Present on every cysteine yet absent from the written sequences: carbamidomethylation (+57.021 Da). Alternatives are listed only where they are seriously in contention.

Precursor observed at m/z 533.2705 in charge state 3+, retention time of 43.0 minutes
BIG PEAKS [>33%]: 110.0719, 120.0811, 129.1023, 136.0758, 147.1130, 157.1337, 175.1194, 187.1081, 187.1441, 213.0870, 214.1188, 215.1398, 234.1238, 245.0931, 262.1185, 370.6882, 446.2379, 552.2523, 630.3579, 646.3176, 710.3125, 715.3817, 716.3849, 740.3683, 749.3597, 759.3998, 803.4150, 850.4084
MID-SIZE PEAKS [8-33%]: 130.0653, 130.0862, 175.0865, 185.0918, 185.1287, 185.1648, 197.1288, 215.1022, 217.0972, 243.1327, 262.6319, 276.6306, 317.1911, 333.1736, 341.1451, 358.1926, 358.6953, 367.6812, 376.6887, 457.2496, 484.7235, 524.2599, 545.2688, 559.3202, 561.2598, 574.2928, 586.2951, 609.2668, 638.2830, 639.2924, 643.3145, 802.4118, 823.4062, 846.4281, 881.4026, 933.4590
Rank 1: EREHLSSEALEAAR - very strong
Modifications: none | Molecular formula: C65H108N22O25 | Monoisotopic mass: 1596.7856 Da | Intensity explained: 22% | Backbone bonds with an ion: 9 of 13 | Protein match: Large ribosomal subunit protein uL16 (rpl-10L, Q09533) | Protein's organism: Caenorhabditis elegans | Neutral mass: 1596.790 Da | Peptide ends: one end was not made by the enzyme
Ion assignments: 110.07: imm(H), 175.12: y1, 276.63: b4++, 317.19: y3, 333.17: b5++, 367.68: b6-H2O++, 376.69: b6++, 446.24: y4, 484.72: b8++, 524.26: a4, 552.25: b4, 559.32: y5, 630.36: y6, 759.40: y7, 846.43: y8, 933.46: y9

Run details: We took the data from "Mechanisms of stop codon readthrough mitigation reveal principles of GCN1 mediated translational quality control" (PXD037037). Species listed for the study: Caenorhabditis elegans and Homo sapiens. Protease: trypsin. Fragmentation by HCD; spectra measured on Q Exactive HF.